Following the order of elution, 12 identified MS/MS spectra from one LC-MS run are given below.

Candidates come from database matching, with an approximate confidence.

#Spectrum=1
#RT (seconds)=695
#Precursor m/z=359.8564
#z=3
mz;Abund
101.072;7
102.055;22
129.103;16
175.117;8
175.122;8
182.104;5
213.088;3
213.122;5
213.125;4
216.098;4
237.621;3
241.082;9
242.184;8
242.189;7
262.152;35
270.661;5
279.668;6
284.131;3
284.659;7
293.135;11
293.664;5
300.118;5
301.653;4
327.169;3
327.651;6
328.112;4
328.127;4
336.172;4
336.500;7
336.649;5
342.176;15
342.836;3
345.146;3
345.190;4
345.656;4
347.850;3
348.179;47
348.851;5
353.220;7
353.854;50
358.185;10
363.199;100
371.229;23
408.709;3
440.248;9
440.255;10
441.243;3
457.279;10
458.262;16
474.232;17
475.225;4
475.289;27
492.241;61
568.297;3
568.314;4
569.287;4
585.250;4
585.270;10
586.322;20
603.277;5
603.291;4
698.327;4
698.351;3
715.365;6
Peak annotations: imm. Q = 101.072 | imm. E = 102.055 | y1 = 175.117 | y3++ = 182.104 | int SQ = 216.098 | y4-H2O++ = 237.621 | b2 = 242.184 | y2 = 262.152 | b5-H2O++ = 284.659 | b5++ = 293.664 | y5-H2O++ = 301.653 | int ESQ = 345.146 | y3-H2O = 345.190 | y6-NH3++ = 345.656 | b3-H2O = 353.220 | precursor-H2O+++ = 353.854 | b6++ = 358.185 | y3 = 363.199 | b3 = 371.229 | b7++ = 408.709 | b4-H2O = 440.248 | b4 = 458.262 | y4-H2O = 474.232 | y4 = 492.241 | b5-H2O = 568.314 | b5-NH3 = 569.287 | b5 = 586.322 | y5-NH3 = 603.277 | b6-NH3 = 698.327 | b6 = 715.365
Shortlist:
  KLESQETSR (99%)
Calculated mass: 1076.5462 Da
Error: +1.1 ppm

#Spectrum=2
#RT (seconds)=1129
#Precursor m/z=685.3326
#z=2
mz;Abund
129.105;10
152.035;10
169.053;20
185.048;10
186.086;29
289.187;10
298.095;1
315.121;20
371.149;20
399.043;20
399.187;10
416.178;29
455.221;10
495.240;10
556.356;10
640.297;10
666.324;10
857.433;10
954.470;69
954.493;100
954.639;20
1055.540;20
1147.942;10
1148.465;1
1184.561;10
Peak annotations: y1-H2O = 129.105 | b2 = 186.086 | y3 = 289.187 | b3-NH3 = 298.095 | b3 = 315.121 | b4 = 416.178 | y6 = 556.356 | y9 = 857.433 | y10 = 954.493 | y11 = 1055.540 | y12 = 1184.561
Shortlist:
  GQETPGEDPAVAAK (90%)
Calculated mass: 1368.6521 Da
Error: -1.1 ppm

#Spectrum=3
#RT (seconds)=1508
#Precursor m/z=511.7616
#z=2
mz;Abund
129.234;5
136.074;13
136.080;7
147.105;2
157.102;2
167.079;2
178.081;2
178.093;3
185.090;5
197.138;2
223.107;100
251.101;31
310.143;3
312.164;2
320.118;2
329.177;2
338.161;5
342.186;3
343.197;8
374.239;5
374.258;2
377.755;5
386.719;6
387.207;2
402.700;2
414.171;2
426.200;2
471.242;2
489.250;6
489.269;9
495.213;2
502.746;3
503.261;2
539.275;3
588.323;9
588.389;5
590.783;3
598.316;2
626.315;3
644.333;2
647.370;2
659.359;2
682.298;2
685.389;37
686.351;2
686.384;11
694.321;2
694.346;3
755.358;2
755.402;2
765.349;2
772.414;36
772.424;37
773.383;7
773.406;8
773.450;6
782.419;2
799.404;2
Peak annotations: imm. Y = 136.074 | int SP-H2O = 167.079 | int SP = 185.090 | a2 = 223.107 | b2 = 251.101 | a3 = 310.143 | b3-H2O = 320.118 | y6++ = 343.197 | y3 = 374.239 | y7++ = 386.719 | int PVDN = 426.200 | y4-H2O = 471.242 | y4 = 489.269 | precursor-H2O++ = 502.746 | precursor-NH3++ = 503.261 | int PVDNI = 539.275 | y5 = 588.323 | y6 = 685.389 | y6 13C = 686.384 | y7-NH3 = 755.402 | y7 = 772.424
Shortlist:
  SYSPVDNIK (99%)
Calculated mass: 1021.5080 Da
Error: +0.6 ppm

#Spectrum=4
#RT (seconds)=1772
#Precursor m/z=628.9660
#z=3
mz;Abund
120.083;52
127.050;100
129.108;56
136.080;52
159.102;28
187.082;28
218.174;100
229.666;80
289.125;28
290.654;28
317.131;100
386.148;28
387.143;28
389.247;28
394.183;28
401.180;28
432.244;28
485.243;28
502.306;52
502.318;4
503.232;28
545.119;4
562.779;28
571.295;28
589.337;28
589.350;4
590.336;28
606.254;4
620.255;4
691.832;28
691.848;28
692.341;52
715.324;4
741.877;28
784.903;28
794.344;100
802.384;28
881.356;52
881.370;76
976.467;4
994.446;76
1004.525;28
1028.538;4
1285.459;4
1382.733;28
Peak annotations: a3 = 289.125 | b3 = 317.131 | b4-H2O = 386.148 | y3 = 394.183 | int PYKI = 502.306 | b5 = 503.232 | int PYKIS = 589.337 | y12++ = 691.832 | y14++ = 784.903 | y7 = 794.344 | y8 = 881.370 | y9-H2O = 976.467 | y9 = 994.446 | b9 = 1004.525
Shortlist:
  C(+57.02)GVSVPYKISPSTDC(+57.02)SK (90%)
Calculated mass: 1883.8757 Da
Error: +0.2 ppm

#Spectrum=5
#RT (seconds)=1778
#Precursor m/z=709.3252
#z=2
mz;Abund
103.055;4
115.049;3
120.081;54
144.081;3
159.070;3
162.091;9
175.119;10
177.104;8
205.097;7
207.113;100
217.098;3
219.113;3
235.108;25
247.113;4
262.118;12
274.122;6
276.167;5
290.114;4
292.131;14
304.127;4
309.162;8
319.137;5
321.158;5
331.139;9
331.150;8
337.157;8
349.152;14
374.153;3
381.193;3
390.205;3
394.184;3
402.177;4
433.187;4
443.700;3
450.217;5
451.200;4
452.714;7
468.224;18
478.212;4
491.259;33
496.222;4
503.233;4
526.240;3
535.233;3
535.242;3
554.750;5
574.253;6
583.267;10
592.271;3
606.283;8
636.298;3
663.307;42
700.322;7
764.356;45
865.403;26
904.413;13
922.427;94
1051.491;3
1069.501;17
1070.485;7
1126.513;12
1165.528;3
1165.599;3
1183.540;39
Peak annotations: int GG = 115.049 | imm. F = 120.081 | y1 = 175.119 | int FG-CO = 177.104 | int FG = 205.097 | a2 = 207.113 | b2-H2O = 217.098 | b2 = 235.108 | int FGG = 262.118 | b3-H2O = 274.122 | y2 = 276.167 | b3 = 292.131 | int GGFG = 319.137 | a4 = 321.158 | b4-H2O = 331.139 | b4 = 349.152 | y3 = 390.205 | y9-H2O++ = 452.714 | a5 = 468.224 | b5-H2O = 478.212 | y4 = 491.259 | b5 = 496.222 | y10-H2O++ = 526.240 | b6-H2O = 535.233 | y11-H2O++ = 554.750 | y12-H2O++ = 583.267 | y12++ = 592.271 | y5 = 606.283 | y6 = 663.307 | precursor-H2O++ = 700.322 | y7 = 764.356 | y8 = 865.403 | y9-H2O = 904.413 | y9 = 922.427 | y10-H2O = 1051.491 | y10 = 1069.501 | y11 = 1126.513 | y12-H2O = 1165.528 | y12 = 1183.540
Shortlist:
  SFGGFGTTGDTNTR (99%)
Calculated mass: 1416.6270 Da
Error: +6.3 ppm

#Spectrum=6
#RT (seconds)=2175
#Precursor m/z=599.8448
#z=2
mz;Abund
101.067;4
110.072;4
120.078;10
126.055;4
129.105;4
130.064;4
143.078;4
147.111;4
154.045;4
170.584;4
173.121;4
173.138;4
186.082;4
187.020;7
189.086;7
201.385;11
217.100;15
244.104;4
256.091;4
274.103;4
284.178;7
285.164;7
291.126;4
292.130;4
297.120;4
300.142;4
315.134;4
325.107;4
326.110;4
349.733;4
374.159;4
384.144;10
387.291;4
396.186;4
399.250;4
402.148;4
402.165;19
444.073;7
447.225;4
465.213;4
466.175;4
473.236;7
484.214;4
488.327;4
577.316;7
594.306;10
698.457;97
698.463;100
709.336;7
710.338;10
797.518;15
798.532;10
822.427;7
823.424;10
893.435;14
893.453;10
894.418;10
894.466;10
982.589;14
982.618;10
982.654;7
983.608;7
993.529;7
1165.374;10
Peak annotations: a2 = 189.086 | b3-H2O = 256.091 | b3 = 274.103 | int EGQ-H2O = 297.120 | int EGQ = 315.134 | y6++ = 349.733 | b4-H2O = 384.144 | y7++ = 399.250 | b4 = 402.165 | b5-NH3 = 484.214 | y4 = 488.327 | y6 = 698.457 | y7 = 797.518 | y7 13C = 798.532 | b9-H2O = 893.453 | b9-NH3 = 894.466 | y9 = 982.618 | y9 13C = 983.608
Shortlist:
  SEGQVPLTVLR (99%)
Calculated mass: 1197.6717 Da
Error: +2.8 ppm

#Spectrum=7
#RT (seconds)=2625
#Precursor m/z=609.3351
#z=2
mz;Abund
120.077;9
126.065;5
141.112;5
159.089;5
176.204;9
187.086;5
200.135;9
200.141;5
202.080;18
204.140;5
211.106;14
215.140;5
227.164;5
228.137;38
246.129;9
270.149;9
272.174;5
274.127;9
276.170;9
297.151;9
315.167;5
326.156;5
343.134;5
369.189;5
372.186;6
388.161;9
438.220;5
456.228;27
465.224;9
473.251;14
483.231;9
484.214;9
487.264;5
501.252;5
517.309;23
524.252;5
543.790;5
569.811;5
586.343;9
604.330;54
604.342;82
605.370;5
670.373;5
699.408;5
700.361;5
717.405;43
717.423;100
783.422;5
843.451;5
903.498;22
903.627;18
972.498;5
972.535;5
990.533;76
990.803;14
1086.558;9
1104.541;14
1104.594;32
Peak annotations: a2 = 200.141 | int NS = 202.080 | b2-NH3 = 211.106 | int IT = 215.140 | b2 = 228.137 | y2 = 276.170 | b3-H2O = 297.151 | b3 = 315.167 | int NSW = 388.161 | a4 = 473.251 | b4-H2O = 483.231 | b4-NH3 = 484.214 | y8-NH3++ = 487.264 | b4 = 501.252 | y4 = 517.309 | y9-H2O++ = 543.790 | y5-H2O = 586.343 | y5 = 604.342 | y6-H2O = 699.408 | y6 = 717.423 | y7 = 903.498 | y8-H2O = 972.535 | y8 = 990.533 | y9-H2O = 1086.558 | y9 = 1104.594
Shortlist:
  INSWISQITR (99%)
Calculated mass: 1216.6564 Da
Error: -0.6 ppm

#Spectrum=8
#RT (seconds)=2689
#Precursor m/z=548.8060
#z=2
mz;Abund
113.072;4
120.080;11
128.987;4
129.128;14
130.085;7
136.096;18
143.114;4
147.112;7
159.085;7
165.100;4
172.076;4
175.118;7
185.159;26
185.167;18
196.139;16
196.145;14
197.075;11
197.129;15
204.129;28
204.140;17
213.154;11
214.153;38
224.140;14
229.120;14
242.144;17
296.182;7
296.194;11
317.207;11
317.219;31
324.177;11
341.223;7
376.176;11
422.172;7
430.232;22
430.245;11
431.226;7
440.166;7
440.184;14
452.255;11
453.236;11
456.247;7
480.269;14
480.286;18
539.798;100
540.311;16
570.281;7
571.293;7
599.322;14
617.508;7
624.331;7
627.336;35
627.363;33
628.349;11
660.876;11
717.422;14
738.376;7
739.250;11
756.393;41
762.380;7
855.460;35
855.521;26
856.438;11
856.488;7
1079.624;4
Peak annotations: imm. F = 120.080 | y1-NH3 = 130.085 | y1 = 147.112 | y2 = 204.129 | a2 = 214.153 | b2-H2O = 224.140 | int VE = 229.120 | b2 = 242.144 | y3 = 317.219 | b3 = 341.223 | int EFY-H2O = 422.172 | int EFY = 440.184 | b4-H2O = 452.255 | b4-NH3 = 453.236 | y4 = 480.286 | precursor-H2O++ = 539.798 | precursor-NH3++ = 540.311 | b5-H2O = 599.322 | y5 = 627.363 | y6-H2O = 738.376 | y6 = 756.393 | b6-H2O = 762.380 | y7 = 855.460
Shortlist:
  QLVEFYLGK (99%)
Calculated mass: 1095.5964 Da
Error: +0.9 ppm

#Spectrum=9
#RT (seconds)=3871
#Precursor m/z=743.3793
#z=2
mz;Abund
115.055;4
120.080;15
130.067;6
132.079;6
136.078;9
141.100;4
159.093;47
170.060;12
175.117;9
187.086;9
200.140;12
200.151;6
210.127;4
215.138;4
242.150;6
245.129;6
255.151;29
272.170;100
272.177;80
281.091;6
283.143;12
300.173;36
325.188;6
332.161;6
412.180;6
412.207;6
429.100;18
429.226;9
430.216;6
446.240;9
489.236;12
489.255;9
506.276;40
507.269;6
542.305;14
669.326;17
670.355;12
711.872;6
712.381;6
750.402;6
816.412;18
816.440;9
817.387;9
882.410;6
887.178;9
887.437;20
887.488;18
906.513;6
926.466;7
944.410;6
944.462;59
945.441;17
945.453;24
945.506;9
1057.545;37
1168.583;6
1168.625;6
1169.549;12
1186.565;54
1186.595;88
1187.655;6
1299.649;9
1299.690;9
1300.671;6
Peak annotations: imm. F = 120.080 | imm. Y = 136.078 | imm. W = 159.093 | y1 = 175.117 | int LGA = 242.150 | y2-NH3 = 245.129 | a2 = 272.177 | b2 = 300.173 | int PFS = 332.161 | b3 = 429.226 | y4-NH3 = 489.255 | y4 = 506.276 | b4 = 542.305 | y5 = 669.326 | b6 = 670.355 | y6 = 816.412 | y7 = 887.437 | y8-H2O = 926.466 | y8 = 944.462 | y8 13C = 945.453 | y9 = 1057.545 | y10-H2O = 1168.583 | y10-NH3 = 1169.549 | y10 = 1186.595 | y11 = 1299.690
Shortlist:
  WIELGAFYPFSR (99%)
Calculated mass: 1484.7452 Da
Error: -0.8 ppm

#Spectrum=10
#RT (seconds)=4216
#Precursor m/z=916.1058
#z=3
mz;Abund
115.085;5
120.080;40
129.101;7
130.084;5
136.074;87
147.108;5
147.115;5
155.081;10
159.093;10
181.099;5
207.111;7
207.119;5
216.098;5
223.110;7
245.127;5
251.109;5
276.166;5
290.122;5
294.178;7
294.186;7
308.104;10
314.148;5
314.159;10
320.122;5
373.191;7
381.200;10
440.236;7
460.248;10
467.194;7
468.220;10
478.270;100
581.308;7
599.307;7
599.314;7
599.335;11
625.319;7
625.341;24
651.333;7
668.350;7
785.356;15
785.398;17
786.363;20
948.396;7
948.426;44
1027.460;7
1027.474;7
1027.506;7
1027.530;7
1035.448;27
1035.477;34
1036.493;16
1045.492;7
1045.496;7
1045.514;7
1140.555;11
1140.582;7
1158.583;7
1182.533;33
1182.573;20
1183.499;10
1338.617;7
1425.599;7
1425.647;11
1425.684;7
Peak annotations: imm. F = 120.080 | y1-H2O = 129.101 | y1-NH3 = 130.084 | imm. Y = 136.074 | y1 = 147.115 | b2 = 155.081 | int SQ = 216.098 | int FP = 245.127 | y2-H2O = 276.166 | y2 = 294.178 | int C(+57.02)F = 308.104 | y3 = 381.200 | y4-H2O = 460.248 | b5-H2O = 468.220 | y4 = 478.270 | b6-H2O = 581.308 | b6 = 599.314 | y5 = 625.341 | b7-H2O = 668.350 | y6 = 785.356 | y13-NH3++ = 786.363 | y7 = 948.426 | b11-H2O = 1027.474 | y8 = 1035.448 | b11 = 1045.496 | b12-H2O = 1140.582 | b12 = 1158.583 | y9 = 1182.533 | y11 = 1338.617 | y12 = 1425.647
Shortlist:
  GPMSLLSQSGSLYSGVFSYC(+57.02)FPSFK (99%)
Calculated mass: 2745.2819 Da
Error: +5.0 ppm

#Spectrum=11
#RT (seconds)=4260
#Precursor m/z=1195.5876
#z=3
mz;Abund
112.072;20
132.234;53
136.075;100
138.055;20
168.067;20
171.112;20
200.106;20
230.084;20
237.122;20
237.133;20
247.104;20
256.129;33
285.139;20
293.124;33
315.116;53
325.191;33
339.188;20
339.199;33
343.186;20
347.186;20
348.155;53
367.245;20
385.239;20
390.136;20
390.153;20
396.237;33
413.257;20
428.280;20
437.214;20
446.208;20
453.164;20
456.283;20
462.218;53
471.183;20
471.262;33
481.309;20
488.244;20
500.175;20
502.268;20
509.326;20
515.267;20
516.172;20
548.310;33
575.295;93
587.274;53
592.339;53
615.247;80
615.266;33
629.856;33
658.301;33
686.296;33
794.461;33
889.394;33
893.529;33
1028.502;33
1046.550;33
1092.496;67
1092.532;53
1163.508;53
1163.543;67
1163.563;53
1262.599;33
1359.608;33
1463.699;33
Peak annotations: imm. Y = 136.075 | a2 = 237.122 | b2-H2O = 247.104 | int PGC(+57.02) = 315.116 | int PLQ = 339.199 | y3 = 347.186 | b3-H2O = 348.155 | int TALV = 385.239 | y4 = 462.218 | y5 = 575.295 | int PGC(+57.02)SNV = 615.247 | y17++ = 889.394 | b10 = 1046.550 | y10 = 1092.496 | y11 = 1163.543 | y12 = 1262.599 | y13-NH3 = 1359.608
Shortlist:
  YTTPLQGLTALVATTYLPGC(+57.02)SNVAC(+57.02)GTAQIDEAK (90%)
Calculated mass: 3583.7538 Da
Error: -3.6 ppm

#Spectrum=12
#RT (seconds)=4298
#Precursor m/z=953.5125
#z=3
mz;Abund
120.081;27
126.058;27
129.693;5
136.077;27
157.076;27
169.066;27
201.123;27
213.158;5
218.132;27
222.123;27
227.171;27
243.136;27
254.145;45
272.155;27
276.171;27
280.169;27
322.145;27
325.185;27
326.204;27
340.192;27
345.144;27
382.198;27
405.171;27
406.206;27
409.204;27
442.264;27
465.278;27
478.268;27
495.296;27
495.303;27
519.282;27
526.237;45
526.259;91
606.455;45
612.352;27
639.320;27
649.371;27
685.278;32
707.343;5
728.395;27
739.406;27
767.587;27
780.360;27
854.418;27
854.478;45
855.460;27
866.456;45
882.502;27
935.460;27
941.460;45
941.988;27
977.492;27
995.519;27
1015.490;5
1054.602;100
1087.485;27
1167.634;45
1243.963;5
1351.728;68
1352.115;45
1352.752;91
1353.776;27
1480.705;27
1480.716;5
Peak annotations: imm. F = 120.081 | b3-H2O = 254.145 | b3 = 272.155 | y3 = 406.206 | b5 = 442.264 | b6-H2O = 495.296 | y4 = 519.282 | int PEGLE = 526.237 | int PEGLEI = 639.320 | y6 = 707.343 | b8 = 739.406 | y7 = 854.418 | y15++ = 854.478 | y8 = 941.460 | y9 = 1054.602 | y10 = 1167.634 | y12 = 1351.728 | y12 13C = 1352.752 | y12 13C2 = 1353.776 | y13 = 1480.716
Shortlist:
  ATVIGAPEGLEIQVEPSILSFTSLMQK (90%)
Calculated mass: 2857.5147 Da
Error: +0.3 ppm

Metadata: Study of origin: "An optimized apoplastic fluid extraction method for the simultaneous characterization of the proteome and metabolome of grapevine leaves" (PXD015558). The analysed material came from Vitis vinifera. The study optimises a vacuum-infiltration-centrifugation method to extract apoplastic fluid from grapevine leaves for simultaneous proteome and metabolome profiling. Two cultivars, Trincadeira and Regent, were sampled from clonal plants. Proteins were fractionated by 1D gel and digested in-gel. Sample details: material: leaf apoplastic fluid; extract: apoplastic proteins, methanol/ammonium acetate precipitated, in-gel trypsin digest. Protein cleavage by trypsin. Analysis was carried out on TripleTOF 6600.